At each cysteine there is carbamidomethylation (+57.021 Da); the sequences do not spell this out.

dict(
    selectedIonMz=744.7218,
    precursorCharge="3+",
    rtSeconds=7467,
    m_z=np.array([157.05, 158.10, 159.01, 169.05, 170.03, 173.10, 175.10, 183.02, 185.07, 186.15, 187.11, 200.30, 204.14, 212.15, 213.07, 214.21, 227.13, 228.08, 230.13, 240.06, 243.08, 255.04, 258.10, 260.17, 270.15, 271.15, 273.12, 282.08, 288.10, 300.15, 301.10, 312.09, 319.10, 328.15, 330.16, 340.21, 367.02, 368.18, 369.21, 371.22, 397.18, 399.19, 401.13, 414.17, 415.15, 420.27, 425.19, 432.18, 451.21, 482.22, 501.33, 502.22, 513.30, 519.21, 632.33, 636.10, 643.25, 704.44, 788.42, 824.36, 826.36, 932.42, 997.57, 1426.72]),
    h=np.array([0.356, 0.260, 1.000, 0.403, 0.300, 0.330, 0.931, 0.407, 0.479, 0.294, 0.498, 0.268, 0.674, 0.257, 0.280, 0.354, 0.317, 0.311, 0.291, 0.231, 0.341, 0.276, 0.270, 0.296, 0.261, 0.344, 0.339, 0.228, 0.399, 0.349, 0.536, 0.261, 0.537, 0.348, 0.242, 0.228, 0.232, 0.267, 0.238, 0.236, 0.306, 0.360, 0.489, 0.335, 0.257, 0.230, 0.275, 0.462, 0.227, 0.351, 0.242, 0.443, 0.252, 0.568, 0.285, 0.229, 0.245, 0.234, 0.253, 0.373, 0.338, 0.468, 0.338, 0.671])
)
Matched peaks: [(159.01, "Imm-W"), (204.14, "y2"), (260.17, "y5++"), (288.10, "b5++"), (319.10, "y3"), (432.18, "y4"), (519.21, "y5"), (632.33, "y6"), (788.42, "b7"), (932.42, "y9")]
Top candidate: TSQEKLTWLNVNDALSIDGK
P(correct): 85%
Modifications: none; Formula: C97H158N26O34; Cleavages seen: 8 of 19; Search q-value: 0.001; Stretches of unproven order: T1-K5, L6-T7, W8-V11, N12-A14, G19-K20

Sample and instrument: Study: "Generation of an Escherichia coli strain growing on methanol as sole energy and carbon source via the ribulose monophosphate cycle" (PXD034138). Taxon: Escherichia coli. Sample conditions: material: cells. Proteolytic enzyme: trypsin. Spectra were acquired on Orbitrap Fusion Lumos. The fragment scans are low resolution (about ±0.5 m/z).